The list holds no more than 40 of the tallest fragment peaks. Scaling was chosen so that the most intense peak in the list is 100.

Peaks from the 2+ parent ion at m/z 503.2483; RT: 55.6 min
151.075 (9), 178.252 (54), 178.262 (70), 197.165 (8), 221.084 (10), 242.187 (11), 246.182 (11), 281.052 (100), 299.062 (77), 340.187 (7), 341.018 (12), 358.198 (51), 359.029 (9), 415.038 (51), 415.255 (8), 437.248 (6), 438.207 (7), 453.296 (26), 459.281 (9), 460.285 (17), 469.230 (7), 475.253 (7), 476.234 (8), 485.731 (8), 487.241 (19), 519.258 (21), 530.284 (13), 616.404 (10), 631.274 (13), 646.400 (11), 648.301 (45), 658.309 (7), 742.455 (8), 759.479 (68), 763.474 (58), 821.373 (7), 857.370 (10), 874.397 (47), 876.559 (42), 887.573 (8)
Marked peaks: 358.20 = y3, 487.24 = y4, 658.31 = y6, 821.37 = y7, 519.26 = b5, 648.30 = b6, 874.40 = b8, 340.19 = y3-H2O, 469.23 = y4-H2O, 631.27 = b6-NH3, 857.37 = b8-NH3
Candidate peptides:
1. AIYGNEPEI	confident, 99%
Modified residues: none | Calculated mass: 1004.4815 Da | Intensity explained: 24% | Bonds covered: 5 of 8 | Species: Homo sapiens | Precursor neutral mass: 1004.482 Da | Order not fixed by the main ion series: A1-I2, G4-N5, P7-E8

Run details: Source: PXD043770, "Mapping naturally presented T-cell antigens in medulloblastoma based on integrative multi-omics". Biological source: Homo sapiens. Recorded for this sample: material: brain tumor tissue; clinical group: medulloblastoma; extract: HLA class I immunoprecipitation (W6/32). No protease step here; the peptides were measured undigested. Tandem mass spectra were obtained on Orbitrap Fusion Lumos by means of CID fragmentation.